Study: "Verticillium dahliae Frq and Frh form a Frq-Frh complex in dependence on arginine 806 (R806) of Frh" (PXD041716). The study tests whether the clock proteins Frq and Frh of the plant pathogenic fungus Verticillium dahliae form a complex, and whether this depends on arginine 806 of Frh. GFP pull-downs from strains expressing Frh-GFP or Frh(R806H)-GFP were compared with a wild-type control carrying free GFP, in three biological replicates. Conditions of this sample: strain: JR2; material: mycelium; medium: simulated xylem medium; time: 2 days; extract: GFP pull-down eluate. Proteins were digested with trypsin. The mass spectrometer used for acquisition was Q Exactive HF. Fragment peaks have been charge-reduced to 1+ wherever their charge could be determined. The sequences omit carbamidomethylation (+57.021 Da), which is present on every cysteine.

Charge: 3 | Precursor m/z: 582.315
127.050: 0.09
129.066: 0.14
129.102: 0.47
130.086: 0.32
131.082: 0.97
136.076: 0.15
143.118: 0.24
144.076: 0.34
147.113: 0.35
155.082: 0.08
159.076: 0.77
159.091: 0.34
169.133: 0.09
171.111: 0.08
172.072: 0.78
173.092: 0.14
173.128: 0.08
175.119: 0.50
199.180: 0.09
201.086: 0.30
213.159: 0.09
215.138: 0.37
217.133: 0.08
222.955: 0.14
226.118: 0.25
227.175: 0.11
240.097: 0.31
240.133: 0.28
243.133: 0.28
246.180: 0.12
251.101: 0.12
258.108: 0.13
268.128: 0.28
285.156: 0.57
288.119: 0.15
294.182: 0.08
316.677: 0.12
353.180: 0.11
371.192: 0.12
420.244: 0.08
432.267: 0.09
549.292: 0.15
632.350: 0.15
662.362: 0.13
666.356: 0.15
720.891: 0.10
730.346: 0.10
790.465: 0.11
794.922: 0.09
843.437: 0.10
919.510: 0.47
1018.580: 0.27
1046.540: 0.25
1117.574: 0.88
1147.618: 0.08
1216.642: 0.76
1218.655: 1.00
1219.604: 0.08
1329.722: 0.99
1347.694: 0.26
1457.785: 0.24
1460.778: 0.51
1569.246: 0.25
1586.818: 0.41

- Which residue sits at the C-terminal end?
  K (lysine).

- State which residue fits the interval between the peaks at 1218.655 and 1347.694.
  The spacing comes out at 129.039. That corresponds to glutamate (E), residue mass 129.043.

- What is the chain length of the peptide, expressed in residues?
  16 residues.

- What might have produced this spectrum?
  NGLLEAEVEKLESSVK
Confidence: 0.99

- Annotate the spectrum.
  129.102 = y1-H2O; 130.086 = y1-NH3; 144.076 = a2; 147.113 = y1; 172.072 = b2; 246.180 = y2; 268.128 = b3-NH3; 285.156 = b3; 420.244 = y4; 549.292 = y5; 790.465 = y7; 919.510 = y8; 1018.580 = y9; 1147.618 = y10; 1218.655 = y11; 1347.694 = y12; 1460.778 = y13

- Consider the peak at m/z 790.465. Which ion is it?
  Assignment for m/z 790.465: y7, i.e. the last 7 residues (KLESSVK), charge 1+.